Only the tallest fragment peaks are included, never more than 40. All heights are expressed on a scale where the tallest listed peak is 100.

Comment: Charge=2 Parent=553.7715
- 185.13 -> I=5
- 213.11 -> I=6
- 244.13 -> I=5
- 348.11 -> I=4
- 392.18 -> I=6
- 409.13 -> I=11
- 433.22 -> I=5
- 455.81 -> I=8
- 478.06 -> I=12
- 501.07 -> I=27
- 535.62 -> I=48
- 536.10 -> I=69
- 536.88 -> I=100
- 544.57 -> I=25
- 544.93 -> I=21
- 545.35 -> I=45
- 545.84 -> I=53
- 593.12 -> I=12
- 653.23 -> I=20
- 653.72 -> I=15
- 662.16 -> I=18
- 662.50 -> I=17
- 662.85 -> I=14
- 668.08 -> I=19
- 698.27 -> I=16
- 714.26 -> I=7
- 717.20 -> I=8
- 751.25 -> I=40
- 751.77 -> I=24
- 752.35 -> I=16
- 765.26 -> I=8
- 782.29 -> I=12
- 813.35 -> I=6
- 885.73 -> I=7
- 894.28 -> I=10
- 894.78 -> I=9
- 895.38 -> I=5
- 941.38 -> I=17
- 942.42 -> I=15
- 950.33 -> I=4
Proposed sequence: ELVGDALDQF
Match confidence: leaning
Observed mass: 1105.528 Da
Explained peaks: 544.57 = precursor-H2O++; 941.38 = b9+; 698.27 = b7+; 593.12 = y5+; 409.13 = y3+; 765.26 = y7+; 392.18 = y3-NH3+; 813.35 = b8+

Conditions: The sample originates from Saccharomyces cerevisiae. Conditions of this sample: material: Rad3-protein A immunoprecipitate (TFIIH) from whole-cell extract; medium: CSM minus leucine; extract: IgG pull-down, TEV elution, trypsin digest. The peptides result from digestion with trypsin. Spectra were acquired on Orbitrap Eclipse. Fragment tolerance: 0.5 m/z.